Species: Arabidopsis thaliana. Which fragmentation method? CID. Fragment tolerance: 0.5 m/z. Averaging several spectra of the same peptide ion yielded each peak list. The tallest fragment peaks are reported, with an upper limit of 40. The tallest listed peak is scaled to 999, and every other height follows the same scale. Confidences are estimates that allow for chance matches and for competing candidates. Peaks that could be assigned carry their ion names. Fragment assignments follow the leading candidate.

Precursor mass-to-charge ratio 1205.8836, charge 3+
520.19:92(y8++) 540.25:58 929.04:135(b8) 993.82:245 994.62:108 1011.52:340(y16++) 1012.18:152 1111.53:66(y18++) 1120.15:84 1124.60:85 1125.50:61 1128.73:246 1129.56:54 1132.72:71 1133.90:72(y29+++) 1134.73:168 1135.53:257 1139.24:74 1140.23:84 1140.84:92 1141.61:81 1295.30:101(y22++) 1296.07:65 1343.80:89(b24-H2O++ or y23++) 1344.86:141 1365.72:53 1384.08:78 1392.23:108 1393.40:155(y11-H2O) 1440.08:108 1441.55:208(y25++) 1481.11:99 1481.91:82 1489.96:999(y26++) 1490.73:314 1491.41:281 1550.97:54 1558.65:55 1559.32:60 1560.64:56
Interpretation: (+28.03)-STS(+79.97)SS(+79.97)PPPPPPSSSLPQQEQEQDQQQ(+0.98)LPLRR
Confidence: less likely, 10%
Other candidates: (+28.03)-STS(+79.97)SS(+79.97)PPPPPPSSSLPQQEQEQDQ(+0.98)QQLPLRR, less likely, 10%; (+28.03)-STS(+79.97)SS(+79.97)PPPPPPSSSLPQQEQEQDQQ(+0.98)QLPLRR, less likely, 10%; (+28.03)-S(+79.97)TSSS(+79.97)PPPPPPSSSLPQQEQEQDQ(+0.98)QQLPLRR, less likely, 10%
These differ only in where the modification sits.